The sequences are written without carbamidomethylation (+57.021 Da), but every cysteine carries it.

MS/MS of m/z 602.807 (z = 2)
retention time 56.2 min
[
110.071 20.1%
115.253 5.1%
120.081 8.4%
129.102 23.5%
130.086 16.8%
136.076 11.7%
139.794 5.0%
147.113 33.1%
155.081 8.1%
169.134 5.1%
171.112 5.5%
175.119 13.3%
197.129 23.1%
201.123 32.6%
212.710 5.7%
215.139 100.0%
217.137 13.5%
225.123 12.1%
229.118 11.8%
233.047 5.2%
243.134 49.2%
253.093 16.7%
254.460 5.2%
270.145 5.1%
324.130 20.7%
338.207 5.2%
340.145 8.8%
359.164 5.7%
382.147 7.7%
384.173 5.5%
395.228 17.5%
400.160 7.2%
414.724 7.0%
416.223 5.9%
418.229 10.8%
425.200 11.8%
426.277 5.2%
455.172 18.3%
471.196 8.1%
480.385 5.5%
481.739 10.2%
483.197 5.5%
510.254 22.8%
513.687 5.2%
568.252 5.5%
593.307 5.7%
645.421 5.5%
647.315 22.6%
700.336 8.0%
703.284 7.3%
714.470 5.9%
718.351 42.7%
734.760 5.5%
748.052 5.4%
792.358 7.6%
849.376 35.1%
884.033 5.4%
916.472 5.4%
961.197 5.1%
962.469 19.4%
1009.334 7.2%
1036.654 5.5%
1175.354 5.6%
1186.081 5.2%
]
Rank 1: ELLMAHDFTK (99%)
Mods: none
Calculated mass: 1203.5958 Da
Backbone bonds with an ion: 7 of 9
Protein: EH domain-containing protein 2 (EHD2, Q9NZN4)
Protein positions: 361-370
What each peak is: 147.11 (y1) | 395.23 (y3) | 510.25 (y4) | 647.32 (y5) | 718.35 (y6) | 425.20 (y7^2) | 962.47 (y8) | 481.74 (y8^2) | 243.13 (b2) | 129.10 (y1-H2O) | 130.09 (y1-NH3) | 700.34 (y6-H2O) | 225.12 (b2-H2O) | 338.21 (b3-H2O) | 215.14 (a2) | 253.09 (internal-HD) | 324.13 (internal-AHD) | 340.15 (internal-MAH) | 400.16 (internal-HDF) | 455.17 (internal-MAHD) | 471.20 (internal-AHDF) | 110.07 (immonium H) | 120.08 (immonium F)

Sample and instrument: Species: Homo sapiens. Experimental condition: clinical group: histologically normal; time: adult; material: ovary; extract: basic reversed-phase peptide fractionation; method: basic reversed-phase fractionation, LTQ Orbitrap Elite; fraction: 19. Ions fragmented via HCD.